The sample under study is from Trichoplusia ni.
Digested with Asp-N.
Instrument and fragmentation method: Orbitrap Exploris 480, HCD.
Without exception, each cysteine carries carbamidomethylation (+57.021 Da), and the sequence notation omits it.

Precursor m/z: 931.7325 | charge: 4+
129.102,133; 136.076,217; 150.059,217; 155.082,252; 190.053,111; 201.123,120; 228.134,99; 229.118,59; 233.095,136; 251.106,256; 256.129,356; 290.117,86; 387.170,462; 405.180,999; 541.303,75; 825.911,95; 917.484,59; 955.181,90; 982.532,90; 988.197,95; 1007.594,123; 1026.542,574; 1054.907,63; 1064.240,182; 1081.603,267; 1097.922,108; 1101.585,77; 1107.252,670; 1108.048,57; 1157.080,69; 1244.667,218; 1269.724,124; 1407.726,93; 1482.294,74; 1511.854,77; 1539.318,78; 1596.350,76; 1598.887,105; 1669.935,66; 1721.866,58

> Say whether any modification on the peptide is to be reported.
The answer is no.

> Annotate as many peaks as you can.
m/z 136.076: imm Y
m/z 150.059: y1+
m/z 155.082: int(PG)
m/z 201.123: a2+
m/z 228.134: int(IN)
m/z 229.118: b2+
m/z 233.095: y2-H2O+
m/z 251.106: y2+
m/z 256.129: int(PGT)
m/z 290.117: y3-H2O+
m/z 387.170: y4-H2O+
m/z 405.180: y4+
m/z 541.303: b9++
m/z 825.911: b13++
m/z 917.484: b24+++
m/z 955.181: b25+++
m/z 982.532: b8+
m/z 988.197: b26+++
m/z 1026.542: b27+++
m/z 1064.240: b28+++
m/z 1081.603: b9+
m/z 1107.252: b29+++
m/z 1157.080: b20++
m/z 1244.667: b10+
m/z 1407.726: b11+
m/z 1539.318: b27++
m/z 1721.866: b14+

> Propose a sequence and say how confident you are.
DLQLERINVYYNEASGGKYVPRAILVDLEPGTM
Confidence: high, 99%

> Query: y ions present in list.
y1, y2 and y4.